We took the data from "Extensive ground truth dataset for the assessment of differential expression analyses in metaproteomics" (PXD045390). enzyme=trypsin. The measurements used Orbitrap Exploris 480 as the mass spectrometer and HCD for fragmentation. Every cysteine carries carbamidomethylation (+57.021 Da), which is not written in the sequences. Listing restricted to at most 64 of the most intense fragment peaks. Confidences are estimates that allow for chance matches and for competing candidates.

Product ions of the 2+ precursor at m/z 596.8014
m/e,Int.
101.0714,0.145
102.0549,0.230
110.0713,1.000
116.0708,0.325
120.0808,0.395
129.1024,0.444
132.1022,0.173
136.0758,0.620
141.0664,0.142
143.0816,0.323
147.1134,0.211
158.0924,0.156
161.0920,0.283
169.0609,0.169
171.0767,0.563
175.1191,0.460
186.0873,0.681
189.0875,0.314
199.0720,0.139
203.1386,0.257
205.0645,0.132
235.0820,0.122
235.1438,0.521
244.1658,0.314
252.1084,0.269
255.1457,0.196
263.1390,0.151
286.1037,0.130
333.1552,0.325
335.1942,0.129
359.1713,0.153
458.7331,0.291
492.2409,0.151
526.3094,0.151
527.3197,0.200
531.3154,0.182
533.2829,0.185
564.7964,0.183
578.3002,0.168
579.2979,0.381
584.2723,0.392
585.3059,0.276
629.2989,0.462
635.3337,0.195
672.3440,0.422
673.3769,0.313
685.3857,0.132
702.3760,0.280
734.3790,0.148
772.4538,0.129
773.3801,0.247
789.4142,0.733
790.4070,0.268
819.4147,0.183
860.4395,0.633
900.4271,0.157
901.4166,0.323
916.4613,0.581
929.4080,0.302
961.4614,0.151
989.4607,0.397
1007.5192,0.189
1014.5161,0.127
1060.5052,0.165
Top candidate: ANFASGNPVTSK 99%
Molecular formula: C51H81N15O18 | Theoretical neutral mass: 1191.5884 Da | Precursor neutral mass: 1191.588 Da | Order not shown by the fragments: A1-N2, G6-N7, P8-V9, T10-S11
Explained peaks: 120.08 -> immonium F; 129.10 -> y1-H2O; 147.11 -> y1; 158.09 -> a2; 169.06 -> b2-NH3; 186.09 -> b2; 333.16 -> b3; 335.19 -> y3; 531.32 -> y5; 702.38 -> y7; 789.41 -> y8; 860.44 -> y9; 1007.52 -> y10